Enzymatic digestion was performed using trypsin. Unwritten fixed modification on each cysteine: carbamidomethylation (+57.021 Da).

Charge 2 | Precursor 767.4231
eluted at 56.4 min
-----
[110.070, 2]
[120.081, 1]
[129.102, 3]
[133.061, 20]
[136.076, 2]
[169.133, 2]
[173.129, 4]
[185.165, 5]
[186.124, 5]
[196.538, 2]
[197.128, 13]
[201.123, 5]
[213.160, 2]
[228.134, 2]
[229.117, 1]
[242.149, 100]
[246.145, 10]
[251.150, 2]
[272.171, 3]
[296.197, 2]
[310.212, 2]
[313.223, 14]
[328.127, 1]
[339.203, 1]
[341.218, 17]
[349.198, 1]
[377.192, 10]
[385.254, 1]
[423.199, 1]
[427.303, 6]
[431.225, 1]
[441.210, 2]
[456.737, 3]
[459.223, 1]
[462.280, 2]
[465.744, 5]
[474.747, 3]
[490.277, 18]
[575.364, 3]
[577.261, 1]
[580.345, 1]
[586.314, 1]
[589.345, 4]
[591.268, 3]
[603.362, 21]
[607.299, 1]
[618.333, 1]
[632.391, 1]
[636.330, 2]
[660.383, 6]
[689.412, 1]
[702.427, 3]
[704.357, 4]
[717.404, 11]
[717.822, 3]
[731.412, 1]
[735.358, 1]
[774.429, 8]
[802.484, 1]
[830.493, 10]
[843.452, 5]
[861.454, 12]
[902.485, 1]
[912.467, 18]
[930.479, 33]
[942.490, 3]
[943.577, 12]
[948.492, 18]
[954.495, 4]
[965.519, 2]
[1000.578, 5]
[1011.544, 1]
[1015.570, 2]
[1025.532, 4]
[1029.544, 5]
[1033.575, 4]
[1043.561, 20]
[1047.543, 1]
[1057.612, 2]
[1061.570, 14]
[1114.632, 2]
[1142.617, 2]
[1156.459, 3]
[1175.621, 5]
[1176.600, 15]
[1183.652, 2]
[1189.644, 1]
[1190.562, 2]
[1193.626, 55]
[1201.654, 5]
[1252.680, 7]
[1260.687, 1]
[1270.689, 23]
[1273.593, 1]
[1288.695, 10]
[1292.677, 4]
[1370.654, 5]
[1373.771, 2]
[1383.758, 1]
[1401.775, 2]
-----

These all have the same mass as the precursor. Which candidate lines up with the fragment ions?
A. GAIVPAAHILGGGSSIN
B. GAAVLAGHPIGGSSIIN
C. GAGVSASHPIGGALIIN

Select A (GAIVPAAHILGGGSSIN).

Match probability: 0.99
Peak labels:
y1: 133.061
y2: 246.145
y7: 591.268
y8: 704.357
y10: 954.495
y11: 1025.532
y13: 1193.626
y14: 1292.677
b3: 242.149
b4: 341.218
b7: 580.345
b8: 717.404
b9: 830.493
b10: 943.577
b11: 1000.578
b12: 1057.612
b13: 1114.632
b14: 1201.654
b15: 1288.695
b16: 1401.775
y2-H2O: 228.134
y2-NH3: 229.117
y5-H2O: 459.223
y13-H2O: 1175.621
y13-NH3: 1176.600
b14-H2O: 1183.652
b15-H2O: 1270.689
b16-H2O: 1383.758
a4: 313.223
a8: 689.412
internal-VP-CO: 169.133
internal-SI-CO: 173.129
internal-IV-CO: 185.165
internal-VP: 197.128
internal-SI: 201.123
internal-IV: 213.160
internal-HI: 251.150
internal-IVP: 310.212
internal-VPAA: 339.203
internal-PAAH: 377.192
internal-PAAHI: 490.277
internal-PAAHIL: 603.362
immonium H: 110.070